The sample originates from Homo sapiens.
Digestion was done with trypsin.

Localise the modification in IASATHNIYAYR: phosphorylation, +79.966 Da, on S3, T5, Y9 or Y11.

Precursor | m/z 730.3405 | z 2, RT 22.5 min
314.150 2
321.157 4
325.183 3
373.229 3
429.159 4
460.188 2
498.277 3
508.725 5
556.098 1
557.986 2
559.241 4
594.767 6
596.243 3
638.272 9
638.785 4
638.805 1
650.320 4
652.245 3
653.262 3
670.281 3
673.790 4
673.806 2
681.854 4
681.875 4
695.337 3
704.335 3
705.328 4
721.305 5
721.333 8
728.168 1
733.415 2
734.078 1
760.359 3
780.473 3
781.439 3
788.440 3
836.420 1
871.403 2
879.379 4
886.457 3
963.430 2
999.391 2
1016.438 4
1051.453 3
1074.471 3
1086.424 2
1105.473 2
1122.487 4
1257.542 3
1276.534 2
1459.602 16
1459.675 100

The modification lies on Y9, hence IASATHNIY[+79.9663]AYR. Supporting ion data: b9 at 1051.453 and b10 at 1122.487. Fit: Y9, not Y11. It is Y9, and not T5, that fits y7^2+ at 508.725, y6 at 879.379 and y7 at 1016.438. For y7^2+ at 508.725, y9^2+ at 594.767 and y6 at 879.379, Y9 gives a match and placement on S3 gives none.

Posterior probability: 98%
Ion assignments: y4 = 652.245 | y6 = 879.379 | y7 = 1016.438 | y7^2+ = 508.725 | y8^2+ = 559.241 | y9^2+ = 594.767 | y10^2+ = 638.272 | y11^2+ = 673.790 | b7 = 695.337 | b9 = 1051.453 | b10 = 1122.487 | y2-17 = 321.157 | y7-17 = 999.391 | y10-18 = 1257.542 | b4-18 = 325.183 | b10-17 = 1105.473 | prec-18^2+ = 721.333